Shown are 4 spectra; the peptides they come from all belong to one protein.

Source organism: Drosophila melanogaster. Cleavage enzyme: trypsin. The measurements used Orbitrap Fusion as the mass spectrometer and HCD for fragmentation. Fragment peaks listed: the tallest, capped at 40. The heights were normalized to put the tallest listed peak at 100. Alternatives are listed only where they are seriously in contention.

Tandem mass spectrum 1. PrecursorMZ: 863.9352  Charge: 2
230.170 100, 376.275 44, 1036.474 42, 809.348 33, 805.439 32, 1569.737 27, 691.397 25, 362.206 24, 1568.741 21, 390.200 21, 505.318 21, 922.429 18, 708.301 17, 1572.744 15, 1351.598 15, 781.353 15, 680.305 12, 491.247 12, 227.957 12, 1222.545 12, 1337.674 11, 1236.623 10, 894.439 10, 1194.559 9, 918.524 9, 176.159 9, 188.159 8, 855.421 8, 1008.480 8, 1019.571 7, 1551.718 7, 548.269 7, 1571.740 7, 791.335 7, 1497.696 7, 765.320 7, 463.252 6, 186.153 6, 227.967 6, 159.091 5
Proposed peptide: (+229.16)-C(+57.02)TGC(+57.02)TINWEK(+229.16) (confident)
Assigned peaks:
imm(W)	159.091
tag ion	230.170
a1	362.206
y1	376.275
b1	390.200
a2	463.252
b2	491.247
y2	505.318
b3	548.269
a4	680.305
y3	691.397
b4	708.301
a5	781.353
b5-H2O	791.335
y4	805.439
b5	809.348
p-NH3++	855.421
a6	894.439
y5	918.524
b6	922.429
a7	1008.480
y6	1019.571
b7	1036.474
a8	1194.559
b8	1222.545
y8	1236.623
y9	1337.674
b9	1351.598

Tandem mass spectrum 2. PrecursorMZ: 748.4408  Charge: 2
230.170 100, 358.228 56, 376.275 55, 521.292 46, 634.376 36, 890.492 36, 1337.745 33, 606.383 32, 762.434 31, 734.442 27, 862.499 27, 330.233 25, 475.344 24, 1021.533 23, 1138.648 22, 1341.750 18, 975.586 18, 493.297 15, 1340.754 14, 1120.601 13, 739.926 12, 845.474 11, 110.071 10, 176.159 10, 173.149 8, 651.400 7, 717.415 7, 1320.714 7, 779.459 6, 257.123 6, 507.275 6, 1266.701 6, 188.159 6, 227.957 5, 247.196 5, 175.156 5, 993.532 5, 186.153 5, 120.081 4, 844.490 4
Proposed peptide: (+229.16)-QYLQQMVK(+229.16) (confident)
Assigned peaks:
tag ion	230.170
QQ internal	257.123
a1	330.233
b1	358.228
y1	376.275
y2	475.344
a2	493.297
b2	521.292
y3	606.383
b3	634.376
y4-NH3	717.415
y4	734.442
p-NH3++	739.926
b4	762.434
y5-NH3	845.474
y5	862.499
b5	890.492
y6	975.586
a6	993.532
b6	1021.533
b7	1120.601
y7	1138.648

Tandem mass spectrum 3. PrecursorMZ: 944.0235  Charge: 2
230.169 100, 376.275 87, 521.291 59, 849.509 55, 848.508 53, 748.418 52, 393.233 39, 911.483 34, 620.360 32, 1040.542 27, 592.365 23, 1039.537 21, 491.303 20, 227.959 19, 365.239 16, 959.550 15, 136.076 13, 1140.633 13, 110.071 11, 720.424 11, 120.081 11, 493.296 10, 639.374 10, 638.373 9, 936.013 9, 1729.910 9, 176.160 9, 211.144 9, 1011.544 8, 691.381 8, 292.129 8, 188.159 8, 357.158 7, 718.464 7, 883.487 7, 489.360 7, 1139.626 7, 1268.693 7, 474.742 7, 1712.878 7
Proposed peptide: (+229.16)-YQVQYQPLFDK(+229.16) (confident)
Assigned peaks:
imm(F)	120.081
imm(Y)	136.076
PL internal	211.144
tag ion	230.169
QY internal	292.129
a1	365.239
y1	376.275
b1	393.233
y2	491.303
a2	493.296
b2	521.291
a3	592.365
b3	620.360
y3	638.373
a4	720.424
b4	748.418
y5	848.508
y5 M+1	849.509
a5	883.487
b5	911.483
a6	1011.544
b6	1039.537
b6 M+1	1040.542
y7	1139.626

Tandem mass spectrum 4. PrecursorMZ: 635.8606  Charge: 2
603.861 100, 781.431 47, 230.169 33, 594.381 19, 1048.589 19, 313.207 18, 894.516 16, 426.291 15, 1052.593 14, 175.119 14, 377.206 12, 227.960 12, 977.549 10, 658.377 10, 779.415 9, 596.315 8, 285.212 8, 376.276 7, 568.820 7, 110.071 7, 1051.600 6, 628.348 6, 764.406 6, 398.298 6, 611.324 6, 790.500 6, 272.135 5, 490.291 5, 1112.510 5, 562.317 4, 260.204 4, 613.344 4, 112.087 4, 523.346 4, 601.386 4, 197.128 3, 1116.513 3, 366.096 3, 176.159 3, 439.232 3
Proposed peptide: (+229.16)-M(+15.99)LPAPVQNR (confident)
Assigned peaks:
imm(R-NH3)	112.087
y1	175.119
tag ion	230.169
y2-NH3	272.135
b1	377.206
b2-CH4SO	426.291
PVQN internal	439.232
b2	490.291
b3-CH4SO	523.346
b4-CH4SO	594.381
y5-NH3	596.315
p-CH4SO++	603.861
y5	613.344
b4	658.377
y7-NH3	764.406
y7	781.431
b6-CH4SO	790.500
y8	894.516

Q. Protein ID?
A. Nucleosome assembly protein NAP-1 (Nap1, Q24150).

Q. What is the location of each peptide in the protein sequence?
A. QYLQQMVK (40-47), MLPAPVQNR (48-56), YQVQYQPLFDK (85-95), CTGCTINWEK (231-240).

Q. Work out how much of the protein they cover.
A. The sequence coverage is 38 of 370 residues, equal to 10%.